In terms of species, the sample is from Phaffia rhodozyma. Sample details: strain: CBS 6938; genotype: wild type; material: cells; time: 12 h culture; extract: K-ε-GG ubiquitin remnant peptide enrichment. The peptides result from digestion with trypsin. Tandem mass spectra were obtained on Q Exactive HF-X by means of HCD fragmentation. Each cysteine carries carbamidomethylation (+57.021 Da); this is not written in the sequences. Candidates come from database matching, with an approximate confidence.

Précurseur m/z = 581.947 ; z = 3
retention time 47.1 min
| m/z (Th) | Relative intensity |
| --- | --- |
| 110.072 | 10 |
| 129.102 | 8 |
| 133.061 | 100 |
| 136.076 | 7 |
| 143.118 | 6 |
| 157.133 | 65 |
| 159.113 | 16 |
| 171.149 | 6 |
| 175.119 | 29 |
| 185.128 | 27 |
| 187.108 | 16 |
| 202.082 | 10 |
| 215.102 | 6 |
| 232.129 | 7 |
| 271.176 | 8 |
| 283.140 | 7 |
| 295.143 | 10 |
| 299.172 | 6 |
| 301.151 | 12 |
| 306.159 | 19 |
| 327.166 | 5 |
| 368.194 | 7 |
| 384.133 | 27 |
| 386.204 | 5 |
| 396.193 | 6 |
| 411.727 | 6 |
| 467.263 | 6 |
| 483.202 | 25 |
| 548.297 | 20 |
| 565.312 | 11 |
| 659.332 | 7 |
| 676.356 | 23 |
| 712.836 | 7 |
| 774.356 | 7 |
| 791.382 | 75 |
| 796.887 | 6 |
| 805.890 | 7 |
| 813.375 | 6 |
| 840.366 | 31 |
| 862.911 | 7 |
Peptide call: DMHVVSNGIDQK[GG]MR [0.99]
Modified residues: a diglycine remnant of ubiquitin on K12; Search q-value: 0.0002; Observed mass: 1742.819 Da; Order not shown by the fragments: D1-H3, V5-G8
Peak assignments: 110.07: imm H; 159.11: int. VS-CO; 175.12: y1; 187.11: int. VS; 202.08: int. SN; 283.14: int. VSN-H2O; 301.15: int. VSN; 306.16: y2; 384.13: b3; 396.19: y5++; 483.20: b4; 548.30: y3; 659.33: y4-NH3; 676.36: y4; 774.36: y5-NH3; 791.38: y5; 805.89: y13-H2O++; 840.37: b8